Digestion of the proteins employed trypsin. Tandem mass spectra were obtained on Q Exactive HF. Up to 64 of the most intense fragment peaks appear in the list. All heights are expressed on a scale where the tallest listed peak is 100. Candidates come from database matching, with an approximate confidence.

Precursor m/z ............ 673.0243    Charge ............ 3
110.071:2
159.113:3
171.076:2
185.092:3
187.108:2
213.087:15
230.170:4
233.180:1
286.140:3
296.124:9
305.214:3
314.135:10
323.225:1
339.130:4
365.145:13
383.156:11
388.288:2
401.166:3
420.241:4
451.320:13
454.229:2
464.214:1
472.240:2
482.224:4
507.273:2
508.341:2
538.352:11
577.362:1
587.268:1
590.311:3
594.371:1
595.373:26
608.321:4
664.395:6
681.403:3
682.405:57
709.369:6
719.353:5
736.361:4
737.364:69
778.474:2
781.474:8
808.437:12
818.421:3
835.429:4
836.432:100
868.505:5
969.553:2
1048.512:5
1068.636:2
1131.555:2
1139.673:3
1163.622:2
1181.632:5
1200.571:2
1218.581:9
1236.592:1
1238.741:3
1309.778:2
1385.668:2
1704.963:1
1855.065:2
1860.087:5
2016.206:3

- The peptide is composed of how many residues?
  It contains 14 residues.

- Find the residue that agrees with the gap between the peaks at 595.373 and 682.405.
  Gap: 87.032 | Match: serine (S) | Residue mass: 87.032

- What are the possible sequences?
  (+304.21)-DSTEVPDTSVSGSK(+304.21)
Certainty: confident, 99%

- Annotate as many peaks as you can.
  836.43	b_5
737.36	b_4
682.41	y_4
595.37	y_3
213.09	PD internal
451.32	y_1
808.44	a_5
538.35	y_2
314.14	PDT internal
1218.58	b_9-H2O
296.12	PDT-H2O internal
781.47	y_5
664.40	y_4-H2O
709.37	a_4
1181.63	y_9
868.51	y_6
1048.51	b_7
719.35	b_4-H2O
608.32	b_3
420.24	b_1
818.42	b_5-H2O
185.09	PD-CO internal
401.17	PDTS internal
305.21	tag ion
159.11	SV-CO internal
590.31	b_3-H2O
1163.62	y_9-H2O
187.11	SV internal
507.27	b_2
1131.56	b_8-H2O
969.55	y_7
587.27	PDTSVS internal
577.36	y_3-H2O
1236.59	b_9

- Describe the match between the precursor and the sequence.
  The calculated m/z is 673.0242, so the error is +0.1 ppm.